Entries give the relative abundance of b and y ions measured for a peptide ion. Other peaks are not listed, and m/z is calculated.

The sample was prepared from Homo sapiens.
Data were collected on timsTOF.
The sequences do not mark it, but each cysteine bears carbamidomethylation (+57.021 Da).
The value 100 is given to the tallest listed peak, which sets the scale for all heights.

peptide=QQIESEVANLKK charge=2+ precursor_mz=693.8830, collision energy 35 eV
257.12 [45.6] (b2)
370.21 [100.0] (b3)
388.29 [30.4] (y3)
499.25 [31.2] (b4)
502.33 [58.4] (y4)
573.37 [80.0] (y5)
672.44 [33.6] (y6)
801.48 [59.2] (y7)
814.39 [28.0] (b7)
885.43 [87.2] (b8)
888.51 [88.8] (y8)
1017.56 [55.2] (y9)
1130.64 [49.6] (y10)

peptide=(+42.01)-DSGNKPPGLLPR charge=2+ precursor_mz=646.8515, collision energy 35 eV
245.08 [54.8] (b2)
272.17 [85.1] (y2)
302.10 [37.5] (b3)
385.26 [45.8] (y3)
416.14 [43.5] (b4)
544.24 [44.0] (b5)
555.36 [31.5] (y5)
641.29 [63.1] (b6)
652.41 [88.7] (y6)
749.47 [100.0] (y7)
877.56 [44.7] (y8)
908.45 [38.7] (b9)
1021.53 [48.2] (b10)

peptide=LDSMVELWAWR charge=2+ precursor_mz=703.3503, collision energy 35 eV
316.15 [100.0] (b3)
432.24 [85.4] (y3)
447.19 [53.7] (b4)
546.26 [57.7] (b5)
618.31 [100.0] (y4)
675.30 [100.0] (b6)
731.40 [40.6] (y5)
788.39 [26.8] (b7)
860.44 [88.6] (y6)
959.51 [18.7] (y7)
1090.55 [64.2] (y8)
1177.58 [37.4] (y9)
1292.61 [76.4] (y10)

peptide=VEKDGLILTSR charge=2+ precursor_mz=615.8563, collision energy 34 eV
229.12 [38.0] (b2)
357.21 [20.6] (b3)
363.20 [21.6] (y3)
472.24 [25.8] (b4)
476.28 [29.3] (y4)
529.26 [26.1] (b5)
589.37 [55.0] (y5)
642.35 [30.0] (b6)
702.45 [30.0] (y6)
755.43 [33.8] (b7)
759.47 [16.7] (y7)
868.51 [31.7] (b8)
874.50 [100.0] (y8)
969.56 [16.0] (b9)
1002.59 [51.9] (y9)
1131.64 [18.8] (y10)

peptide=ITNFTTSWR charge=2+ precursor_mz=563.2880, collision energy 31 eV
329.18 [33.2] (b3)
361.20 [19.6] (y2)
448.23 [32.7] (y3)
549.28 [100.0] (y4)
650.33 [79.8] (y5)
678.35 [10.2] (b6)
765.38 [23.9] (b7)
797.39 [46.9] (y6)
911.44 [26.1] (y7)
1012.48 [63.6] (y8)

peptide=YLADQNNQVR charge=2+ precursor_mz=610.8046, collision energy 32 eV
274.19 [17.9] (y2)
277.15 [34.6] (b2)
348.19 [21.6] (b3)
402.25 [10.5] (y3)
463.22 [20.0] (b4)
516.29 [11.6] (y4)
591.28 [8.1] (b5)
630.33 [30.5] (y5)
705.32 [8.6] (b6)
758.39 [53.5] (y6)
819.36 [12.3] (b7)
873.42 [56.7] (y7)
944.45 [100.0] (y8)
947.42 [9.3] (b8)
1046.49 [9.8] (b9)
1057.54 [17.7] (y9)

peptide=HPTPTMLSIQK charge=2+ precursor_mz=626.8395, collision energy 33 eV
235.12 [73.2] (b2)
275.17 [100.0] (y2)
336.17 [54.3] (b3)
388.26 [81.1] (y3)
433.22 [42.5] (b4)
475.29 [49.6] (y4)
534.27 [37.8] (b5)
588.37 [80.3] (y5)
665.31 [36.2] (b6)
719.41 [67.7] (y6)
778.39 [61.4] (b7)
820.46 [44.1] (y7)
865.42 [31.5] (b8)
917.51 [40.9] (y8)
978.51 [51.2] (b9)
1018.56 [48.8] (y9)
1106.57 [47.2] (b10)
1115.61 [63.0] (y10)

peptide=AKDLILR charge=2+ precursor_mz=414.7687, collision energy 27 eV
315.17 [17.0] (b3)
401.29 [20.6] (y3)
428.25 [16.8] (b4)
514.37 [35.0] (y4)
541.33 [11.5] (b5)
629.40 [100.0] (y5)
757.49 [11.7] (y6)

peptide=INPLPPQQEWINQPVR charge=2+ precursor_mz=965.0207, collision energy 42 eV
228.13 [26.0] (b2)
274.19 [30.5] (y2)
325.19 [100.0] (b3)
371.24 [56.9] (y3)
438.27 [71.5] (b4)
499.30 [16.3] (y4)
1017.54 [29.7] (b9)
1041.55 [26.8] (y8)
1169.61 [38.5] (y9)
1394.72 [12.1] (y11)
1491.77 [42.7] (y12)
1604.85 [15.5] (y13)

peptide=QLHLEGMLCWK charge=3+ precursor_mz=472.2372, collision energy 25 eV
333.19 [78.3] (y2)
493.22 [100.0] (y3)
606.31 [83.0] (y4)
678.36 [86.8] (b6)
737.35 [48.1] (y5)
794.37 [99.1] (y6)
809.40 [39.6] (b7)

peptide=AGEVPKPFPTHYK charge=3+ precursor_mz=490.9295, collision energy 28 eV
258.11 [36.3] (b3)
310.18 [47.0] (y2)
323.17 [100.0] (y5^2+)
357.18 [43.5] (b4)
445.23 [34.5] (y7^2+)
447.24 [51.2] (y3)
454.23 [25.0] (b5)
509.28 [69.0] (y8^2+)
548.28 [76.2] (y4)
557.81 [73.8] (y9^2+)
607.34 [87.5] (y10^2+)
645.34 [41.1] (y5)
671.86 [49.4] (y11^2+)
679.38 [34.5] (b7)
700.37 [98.2] (y12^2+)
792.40 [32.7] (y6)
889.46 [61.9] (y7)
1114.60 [29.8] (y9)
1213.67 [25.0] (y10)